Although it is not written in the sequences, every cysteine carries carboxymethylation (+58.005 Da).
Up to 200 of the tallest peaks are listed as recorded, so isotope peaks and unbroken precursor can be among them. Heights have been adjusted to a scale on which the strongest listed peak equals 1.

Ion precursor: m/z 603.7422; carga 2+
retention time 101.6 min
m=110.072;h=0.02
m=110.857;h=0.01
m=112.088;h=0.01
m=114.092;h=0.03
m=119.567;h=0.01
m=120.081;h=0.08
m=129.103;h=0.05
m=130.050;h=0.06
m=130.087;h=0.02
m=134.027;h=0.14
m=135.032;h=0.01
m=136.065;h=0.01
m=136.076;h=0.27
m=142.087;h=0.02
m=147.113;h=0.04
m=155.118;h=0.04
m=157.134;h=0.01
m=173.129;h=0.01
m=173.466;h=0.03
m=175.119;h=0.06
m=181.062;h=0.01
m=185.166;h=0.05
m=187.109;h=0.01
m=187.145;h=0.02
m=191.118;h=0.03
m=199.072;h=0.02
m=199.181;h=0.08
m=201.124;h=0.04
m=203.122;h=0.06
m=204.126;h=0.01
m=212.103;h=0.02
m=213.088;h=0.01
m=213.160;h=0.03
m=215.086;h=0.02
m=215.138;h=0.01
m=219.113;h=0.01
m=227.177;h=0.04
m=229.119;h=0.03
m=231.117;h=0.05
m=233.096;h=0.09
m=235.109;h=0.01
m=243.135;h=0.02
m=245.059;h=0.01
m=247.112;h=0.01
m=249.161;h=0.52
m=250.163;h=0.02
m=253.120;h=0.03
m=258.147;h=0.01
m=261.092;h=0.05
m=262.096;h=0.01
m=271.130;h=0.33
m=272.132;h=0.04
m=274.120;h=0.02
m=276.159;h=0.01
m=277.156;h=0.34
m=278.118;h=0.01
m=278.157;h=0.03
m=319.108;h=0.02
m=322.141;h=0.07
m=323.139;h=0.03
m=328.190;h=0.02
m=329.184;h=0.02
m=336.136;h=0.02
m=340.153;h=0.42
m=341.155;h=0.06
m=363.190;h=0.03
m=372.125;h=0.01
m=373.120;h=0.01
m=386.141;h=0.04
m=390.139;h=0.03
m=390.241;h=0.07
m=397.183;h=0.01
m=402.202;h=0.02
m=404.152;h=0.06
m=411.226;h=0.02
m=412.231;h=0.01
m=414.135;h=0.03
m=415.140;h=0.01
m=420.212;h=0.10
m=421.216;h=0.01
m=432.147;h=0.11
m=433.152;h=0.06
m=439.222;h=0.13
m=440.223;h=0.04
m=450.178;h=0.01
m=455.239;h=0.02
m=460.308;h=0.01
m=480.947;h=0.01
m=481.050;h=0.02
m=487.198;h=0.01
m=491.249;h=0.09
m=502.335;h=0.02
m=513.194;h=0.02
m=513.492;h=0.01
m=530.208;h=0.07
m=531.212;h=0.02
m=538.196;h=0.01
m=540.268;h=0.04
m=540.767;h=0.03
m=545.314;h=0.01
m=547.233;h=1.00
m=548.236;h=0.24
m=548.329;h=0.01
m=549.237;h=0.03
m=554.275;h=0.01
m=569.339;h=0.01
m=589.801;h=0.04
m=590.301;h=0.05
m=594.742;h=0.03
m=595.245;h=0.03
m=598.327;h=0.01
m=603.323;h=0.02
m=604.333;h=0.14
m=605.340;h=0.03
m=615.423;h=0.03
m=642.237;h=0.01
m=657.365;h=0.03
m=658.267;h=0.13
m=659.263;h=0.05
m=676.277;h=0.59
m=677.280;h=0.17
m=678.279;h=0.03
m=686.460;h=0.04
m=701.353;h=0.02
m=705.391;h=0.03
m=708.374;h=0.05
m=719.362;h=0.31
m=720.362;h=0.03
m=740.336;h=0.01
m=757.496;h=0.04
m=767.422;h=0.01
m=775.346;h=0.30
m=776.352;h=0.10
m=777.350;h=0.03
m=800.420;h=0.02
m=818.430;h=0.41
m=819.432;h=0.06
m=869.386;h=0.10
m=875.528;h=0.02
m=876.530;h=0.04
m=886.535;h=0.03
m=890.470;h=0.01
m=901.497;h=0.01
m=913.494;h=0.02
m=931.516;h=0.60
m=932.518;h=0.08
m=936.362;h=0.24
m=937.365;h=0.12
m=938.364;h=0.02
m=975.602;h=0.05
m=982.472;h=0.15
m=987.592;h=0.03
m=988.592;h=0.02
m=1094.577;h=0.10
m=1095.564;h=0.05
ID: (+27.99)-LECVEPNCR
ID confidence: 0.85
Other possibilities: other (0.15)
Molecular formula: C47H75N13O20S2; Explained intensity: 38%; Bonds covered: 8 of 8; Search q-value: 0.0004; Precursor neutral mass: 1205.470 Da
Marked peaks:
175.12  y1
336.14  y2
450.18  y3
547.23  y4
274.12  y4^2
676.28  y5
775.35  y6
936.36  y7
142.09  b1
271.13  b2
432.15  b3
319.11  y2-17
530.21  y4-17
658.27  y5-18
253.12  b2-18
414.14  b3-18
114.09  a1
243.14  a2
404.15  a3
594.74  p-18^2
373.12  internal PNC
112.09  immonium R-17
272.13  b2 M+1
415.14  b3-18 M+1
433.15  b3 M+1
531.21  y4-17 M+1
548.24  y4 M+1
549.24  y4 M+2
595.25  p-18^2 M+1
677.28  y5 M+1
678.28  y5 M+2
776.35  y6 M+1
777.35  y6 M+2
937.37  y7 M+1
938.36  y7 M+2

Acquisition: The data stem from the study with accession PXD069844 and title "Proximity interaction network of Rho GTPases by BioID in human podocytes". Biological source: Homo sapiens. Doxycycline-induced BirA-Rho GTPase, 50 uM biotin 16 h, RIPA lysis, streptavidin pulldown, gel stacking band, trypsin digestion, nanoLC 3 h gradient, Orbitrap Fusion HCD, Mascot search. Experimental condition: material: immortalized podocytes, streptavidin pulldown; treatment: BioID bait Rac1; genotype: nucleotide-free mutant. Peptides were produced with trypsin as the protease. Data acquired on Orbitrap Fusion.